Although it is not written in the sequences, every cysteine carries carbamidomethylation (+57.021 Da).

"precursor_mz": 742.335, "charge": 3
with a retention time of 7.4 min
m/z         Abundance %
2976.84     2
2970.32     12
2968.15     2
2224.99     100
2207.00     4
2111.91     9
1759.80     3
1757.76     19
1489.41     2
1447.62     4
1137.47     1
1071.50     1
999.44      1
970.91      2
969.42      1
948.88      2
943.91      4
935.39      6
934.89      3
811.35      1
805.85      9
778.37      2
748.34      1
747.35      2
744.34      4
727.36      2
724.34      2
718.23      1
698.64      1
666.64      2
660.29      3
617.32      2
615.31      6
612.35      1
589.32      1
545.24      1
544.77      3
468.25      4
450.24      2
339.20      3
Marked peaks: y(5) at 617.32, y(9)(2+) at 544.77, y(12) +EDD at 1447.62, y(13)(2+) +Y at 805.85, y(14) +F at 1757.76, y(15)(2+) +E at 943.91, y(17) +D(-h2o)K at 2111.91, b(3) +LD(-h2o)K at 339.20, b(4) +E at 468.25, b(5) +F at 615.31, b(6) +Y at 778.37, b(9) +EDD at 1137.47, b(16)(2+) at 969.42, y(9)-17 at 1071.50, y(15)-18(2+) at 934.89, y(15)-17(2+) at 935.39, y(16)-17(2+) at 999.44, b(4)-18 at 450.24, p at 2224.99
Peptide matches:
1. LD(-h2o)KEFYEDDDRAEAEEIR (30%)
2. LDKE(-h2o)FYEDDDRAEAEEIR (5%)
3. none of these (65%)
Too few site-determining ions to place the modification firmly.

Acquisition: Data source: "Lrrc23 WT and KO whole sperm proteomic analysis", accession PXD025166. organism=Mus musculus. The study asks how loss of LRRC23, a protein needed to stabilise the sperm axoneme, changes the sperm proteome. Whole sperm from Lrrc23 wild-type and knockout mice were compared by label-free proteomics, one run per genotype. Sperm lysed in 6 M urea, methanol-chloroform precipitation, Rapigest, DTT reduction, iodoacetamide alkylation, in-solution trypsin digestion, C18 tip cleanup; nanoLC C18 18-min gradient on timsTOF Pro, positive mode. Sample conditions: material: sperm; genotype: wild type; extract: urea lysate, trypsin digest. Cleavage enzyme: trypsin. Instrument for these spectra: timsTOF Pro.